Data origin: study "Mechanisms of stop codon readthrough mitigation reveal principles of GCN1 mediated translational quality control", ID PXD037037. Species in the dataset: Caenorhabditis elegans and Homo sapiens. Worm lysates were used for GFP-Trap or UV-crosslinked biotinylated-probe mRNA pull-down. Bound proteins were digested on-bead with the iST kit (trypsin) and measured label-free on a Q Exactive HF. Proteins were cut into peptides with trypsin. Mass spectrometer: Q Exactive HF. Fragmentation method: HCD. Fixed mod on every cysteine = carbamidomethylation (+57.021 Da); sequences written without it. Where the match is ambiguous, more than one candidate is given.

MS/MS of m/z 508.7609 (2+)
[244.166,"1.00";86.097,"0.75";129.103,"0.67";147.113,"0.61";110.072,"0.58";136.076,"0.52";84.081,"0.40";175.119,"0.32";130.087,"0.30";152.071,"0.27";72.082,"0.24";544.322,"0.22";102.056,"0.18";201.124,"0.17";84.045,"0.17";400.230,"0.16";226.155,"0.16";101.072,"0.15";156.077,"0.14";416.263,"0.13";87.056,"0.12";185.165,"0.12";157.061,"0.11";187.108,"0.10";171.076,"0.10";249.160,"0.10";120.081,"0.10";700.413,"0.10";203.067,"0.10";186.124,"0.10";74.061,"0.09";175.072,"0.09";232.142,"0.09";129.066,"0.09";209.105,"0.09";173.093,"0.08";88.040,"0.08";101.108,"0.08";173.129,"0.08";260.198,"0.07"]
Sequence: SDNGVQAGLR [99%]
Molecular formula: C40H69N15O16
Bond coverage: 5 of 9
Organism: Caenorhabditis elegans
Observed mass: 1015.507 Da
Order not fixed by the main ion series: S1-D2, G4-V5, A7-L9
Fragment ions:
mz,ion
175.119,y1
416.263,y4
544.322,y5
700.413,y7
203.067,b2
175.072,a2
72.082,immonium V
84.045,immonium Q-NH3
86.097,immonium L/I
87.056,immonium N
88.040,immonium D
101.072,immonium Q